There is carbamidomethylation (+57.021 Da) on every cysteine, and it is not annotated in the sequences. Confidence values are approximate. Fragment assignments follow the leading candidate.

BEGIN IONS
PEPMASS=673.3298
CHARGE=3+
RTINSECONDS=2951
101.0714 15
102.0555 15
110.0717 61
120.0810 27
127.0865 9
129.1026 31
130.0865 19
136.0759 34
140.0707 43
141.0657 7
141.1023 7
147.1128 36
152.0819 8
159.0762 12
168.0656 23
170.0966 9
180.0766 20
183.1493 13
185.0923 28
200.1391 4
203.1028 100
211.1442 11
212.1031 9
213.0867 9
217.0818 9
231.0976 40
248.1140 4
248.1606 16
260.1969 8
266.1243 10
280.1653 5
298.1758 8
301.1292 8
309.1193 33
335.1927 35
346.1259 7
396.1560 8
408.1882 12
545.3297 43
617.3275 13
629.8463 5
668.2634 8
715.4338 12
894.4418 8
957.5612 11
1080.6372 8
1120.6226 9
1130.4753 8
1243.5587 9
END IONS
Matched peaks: 147.1128 -> y1, 248.1606 -> y2, 335.1927 -> y3, 545.3297 -> y5, 715.4338 -> y7, 957.5612 -> y9, 1120.6226 -> y10, 894.4418 -> y16^2+, 231.0976 -> b2, 346.1259 -> b3, 129.1026 -> y1-H2O, 130.0865 -> y1-NH3, 213.0867 -> b2-H2O, 203.1028 -> a2, 183.1493 -> internal LP-CO, 211.1442 -> internal LP, 217.0818 -> internal DT, 266.1243 -> internal QH, 280.1653 -> internal PIS-H2O, 298.1758 -> internal PIS, 301.1292 -> internal HY, 101.0714 -> immonium Q, 102.0555 -> immonium E, 110.0717 -> immonium H, 136.0759 -> immonium Y
Likeliest peptide: TEDTADQHYLEGLPISTK [0.99]
PTMs: none
Precursor mass error: +1.8 ppm
Matched intensity: 64%
Bonds covered: 9 of 17
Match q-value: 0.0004
Organism: Equus caballus
Order not shown by the fragments: T1-E2, T4-H8, L10-E11, G12-L13, P14-I15

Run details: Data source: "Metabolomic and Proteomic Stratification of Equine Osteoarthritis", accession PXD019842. Sampled organism(s): Equus caballus. Experimental condition: material: synovial fluid; extract: ProteoMiner depleted. Peptides were generated by digestion with trypsin. Measurements were performed with Q Exactive as the instrument.